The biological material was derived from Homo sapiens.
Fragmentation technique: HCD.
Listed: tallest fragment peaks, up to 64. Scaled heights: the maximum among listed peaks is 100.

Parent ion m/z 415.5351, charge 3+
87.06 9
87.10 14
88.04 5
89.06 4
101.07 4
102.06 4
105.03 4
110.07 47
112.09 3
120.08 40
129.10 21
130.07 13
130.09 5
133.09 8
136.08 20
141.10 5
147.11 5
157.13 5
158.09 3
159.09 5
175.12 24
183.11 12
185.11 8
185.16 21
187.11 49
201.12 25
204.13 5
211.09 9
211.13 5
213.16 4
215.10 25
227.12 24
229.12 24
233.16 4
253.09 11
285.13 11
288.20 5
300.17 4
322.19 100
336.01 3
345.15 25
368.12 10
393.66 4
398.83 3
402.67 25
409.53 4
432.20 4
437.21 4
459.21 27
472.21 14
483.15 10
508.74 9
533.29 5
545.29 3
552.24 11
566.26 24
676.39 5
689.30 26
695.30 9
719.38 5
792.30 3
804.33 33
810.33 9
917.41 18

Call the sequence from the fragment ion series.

The precursor m/z of 415.5351 at charge 3+ translates to a neutral mass of 1243.583 Da.

In the y series, reading runs from the C-terminus and begins at water plus a proton (19.018):
y1 175.12: +156.10 = R
y2 322.19: +147.07 = F
y3 437.21: +115.02 = D
y4 552.24: +115.03 = D
y5 689.30: +137.06 = H
y6 804.33: +115.03 = D
y7 917.41: +113.08 = L/I
Mass difference, last y ion to MH+: 327.18 = residues not identified by this step

Reading, N- to C-terminus: [327.18 Da]LDHDDFR (unresolved stretches are given as masses). L is written for L/I.

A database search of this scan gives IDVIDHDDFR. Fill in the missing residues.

327.18 = IDV (calculated 327.179)
The peptide's calculated mass is 1243.583 Da.

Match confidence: near certain
Assigned peaks: 322.19 (y2), 187.11 (int DV-CO), 110.07 (immonium H), 120.08 (immonium F), 804.33 (y6), 459.21 (y7++), 689.30 (y5), 345.15 (y5++), 201.12 (a2), 402.67 (y6++), 215.10 (int DV), 175.12 (y1), 566.26 (y9++), 229.12 (b2), 185.16 (int VI-CO), 917.41 (y7), 253.09 (int DH), 552.24 (y4), 483.15 (int DHDD), 368.12 (int DHD), 508.74 (y8++), 88.04 (immonium D), 409.53 (precursor-H2O+++), 437.21 (y3), 393.66 (y6-H2O++), 213.16 (int VI), 158.09 (y1-NH3), 112.09 (immonium R-NH3)